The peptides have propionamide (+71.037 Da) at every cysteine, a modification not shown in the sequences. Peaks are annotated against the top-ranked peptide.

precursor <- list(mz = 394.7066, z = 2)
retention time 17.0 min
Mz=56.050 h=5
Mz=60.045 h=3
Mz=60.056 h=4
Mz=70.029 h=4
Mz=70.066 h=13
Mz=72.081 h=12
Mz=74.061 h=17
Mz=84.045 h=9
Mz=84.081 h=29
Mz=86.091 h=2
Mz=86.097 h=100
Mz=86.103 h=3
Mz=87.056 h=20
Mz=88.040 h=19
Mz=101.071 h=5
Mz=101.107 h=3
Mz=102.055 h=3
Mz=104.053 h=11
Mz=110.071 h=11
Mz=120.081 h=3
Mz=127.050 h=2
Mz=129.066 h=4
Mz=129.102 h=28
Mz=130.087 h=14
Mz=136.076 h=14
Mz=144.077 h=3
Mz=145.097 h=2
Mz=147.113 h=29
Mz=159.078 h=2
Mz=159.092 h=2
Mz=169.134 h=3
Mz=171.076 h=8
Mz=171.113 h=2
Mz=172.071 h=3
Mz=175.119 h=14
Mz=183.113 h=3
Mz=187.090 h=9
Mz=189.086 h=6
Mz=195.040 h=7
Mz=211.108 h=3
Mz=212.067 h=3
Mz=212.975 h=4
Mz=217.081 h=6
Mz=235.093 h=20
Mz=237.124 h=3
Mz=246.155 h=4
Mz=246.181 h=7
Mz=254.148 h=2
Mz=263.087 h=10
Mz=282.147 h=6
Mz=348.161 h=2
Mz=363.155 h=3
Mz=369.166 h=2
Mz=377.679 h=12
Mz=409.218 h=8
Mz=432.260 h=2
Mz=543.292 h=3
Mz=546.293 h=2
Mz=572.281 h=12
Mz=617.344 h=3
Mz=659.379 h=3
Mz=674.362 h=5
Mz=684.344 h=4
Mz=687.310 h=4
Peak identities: 147.113 -> y1 | 246.181 -> y2 | 432.260 -> y3 | 617.344 -> y5 | 674.362 -> y6 | 172.071 -> b2 | 129.102 -> y1-H2O | 130.087 -> y1-NH3 | 543.292 -> y4-NH3 | 212.067 -> b3-NH3 | 87.056 -> a1 | 144.077 -> a2 | 72.081 -> Imm-V | 84.045 -> Imm-Q-NH3 | 84.081 -> Imm-K-NH3 | 101.071 -> Imm-Q | 101.107 -> Imm-K | 159.092 -> Imm-W
Suggested sequence: NGGQWVK
Match probability: 99%
Could also be: none
Theoretical neutral mass: 787.3977 Da; Error: +1.2 ppm; Matched intensity: 32%; Backbone bonds with an ion: 5 of 6; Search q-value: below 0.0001; From protein: Actin-related protein 2/3 complex subunit 1A (ARPC1A, Q1JP79); Protein positions: 38-44; Order not fixed by the main ion series: G3-Q4

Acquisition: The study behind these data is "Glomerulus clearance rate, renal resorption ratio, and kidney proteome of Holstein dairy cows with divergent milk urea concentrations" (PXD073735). Sample species: Bos taurus. Sample details: strain: German Holstein; material: kidney cortex and medulla; medium: total mixed ration, 15% crude protein. The peptides come from proteins digested with trypsin. Measurements were performed with Q Exactive HF as the instrument.